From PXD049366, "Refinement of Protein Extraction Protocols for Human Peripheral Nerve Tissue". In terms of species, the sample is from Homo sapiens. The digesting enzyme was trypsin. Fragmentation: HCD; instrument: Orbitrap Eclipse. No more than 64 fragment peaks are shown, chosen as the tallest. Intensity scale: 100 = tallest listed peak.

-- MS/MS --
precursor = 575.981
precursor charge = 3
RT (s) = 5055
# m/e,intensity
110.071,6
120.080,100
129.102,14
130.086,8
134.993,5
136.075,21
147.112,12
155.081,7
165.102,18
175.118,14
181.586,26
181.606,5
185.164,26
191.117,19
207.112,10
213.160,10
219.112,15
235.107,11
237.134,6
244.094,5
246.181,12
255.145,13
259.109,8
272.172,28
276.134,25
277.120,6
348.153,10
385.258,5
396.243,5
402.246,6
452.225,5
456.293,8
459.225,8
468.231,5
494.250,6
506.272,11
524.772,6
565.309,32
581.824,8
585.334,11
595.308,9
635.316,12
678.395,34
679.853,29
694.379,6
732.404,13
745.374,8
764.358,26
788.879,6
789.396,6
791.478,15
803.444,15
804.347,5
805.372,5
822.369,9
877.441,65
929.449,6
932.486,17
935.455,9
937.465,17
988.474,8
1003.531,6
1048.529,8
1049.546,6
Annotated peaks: 175.118 -> y1, 402.246 -> y3, 565.309 -> y4, 678.395 -> y5, 791.478 -> y6, 396.243 -> y6 2+, 237.134 -> b2, 452.225 -> b4, 822.369 -> b8, 935.455 -> b9, 468.231 -> b9 2+, 1048.529 -> b10, 524.772 -> b10 2+, 459.225 -> b9-H2O 2+, 110.071 -> immonium H, 136.075 -> immonium Y
Call: VHQSPDGTLLIYNLR
Confidence in the match: 0.99
Theoretical neutral mass: 1724.9210 Da
Intensity explained: 21%
Cleavages seen: 8 of 14
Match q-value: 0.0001
Protein match: Papilin (PAPLN, O95428)
Position in protein: 1179-1193
Protein's organism: Homo sapiens
Order not fixed by the main ion series: V1-H2, Q3-S4, P5-T8, N13-L14